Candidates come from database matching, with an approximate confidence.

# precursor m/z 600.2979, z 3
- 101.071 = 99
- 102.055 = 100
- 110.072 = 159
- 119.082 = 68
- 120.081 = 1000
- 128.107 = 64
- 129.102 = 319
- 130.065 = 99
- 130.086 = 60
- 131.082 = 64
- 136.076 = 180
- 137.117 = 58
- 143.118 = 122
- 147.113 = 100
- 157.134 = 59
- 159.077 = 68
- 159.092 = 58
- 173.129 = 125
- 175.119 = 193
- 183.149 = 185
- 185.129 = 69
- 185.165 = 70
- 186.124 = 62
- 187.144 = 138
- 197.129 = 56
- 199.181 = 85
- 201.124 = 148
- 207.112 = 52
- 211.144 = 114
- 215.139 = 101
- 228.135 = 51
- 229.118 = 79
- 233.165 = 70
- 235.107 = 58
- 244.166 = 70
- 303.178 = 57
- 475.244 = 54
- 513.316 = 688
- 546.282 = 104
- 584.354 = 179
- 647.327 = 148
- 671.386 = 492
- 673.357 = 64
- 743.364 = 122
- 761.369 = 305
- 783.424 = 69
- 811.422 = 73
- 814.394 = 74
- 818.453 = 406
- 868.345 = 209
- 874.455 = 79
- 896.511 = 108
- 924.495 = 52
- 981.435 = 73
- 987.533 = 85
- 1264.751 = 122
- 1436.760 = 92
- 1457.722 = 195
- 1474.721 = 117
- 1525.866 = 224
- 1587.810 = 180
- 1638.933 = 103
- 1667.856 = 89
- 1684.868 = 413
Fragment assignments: y1 +R (175.119) | y2 +Q (303.178) | y4 +PL (513.316) | y5 +A (584.354) | y6 +S (671.386) | y7 +F (818.453) | y12^3 (475.244) | b7 (868.345) | b8 +L (981.435) | imm. Q (101.071) | imm. E (102.055) | imm. F (120.081)
Best candidate: SC(cam)KDETFLFSAPLQR
Chance of being right: 0.99
Bonds covered: 8 of 14
Protein: TATA-box binding protein associated factor 4 (TAF4, E1BXA9)
Protein positions: 882-896
Observed mass: 1797.872 Da
Stretches of unproven order: S1-K3, D4-F7, P12-L13

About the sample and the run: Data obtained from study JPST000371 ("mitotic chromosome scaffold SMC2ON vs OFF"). Sample origin: Gallus gallus. The sample: material: mitotic chromosome scaffold; silac mix: SMC2 on versus SMC2 off. The proteins were cleaved with trypsin. Mass spectrometer: LTQ Orbitrap Velos.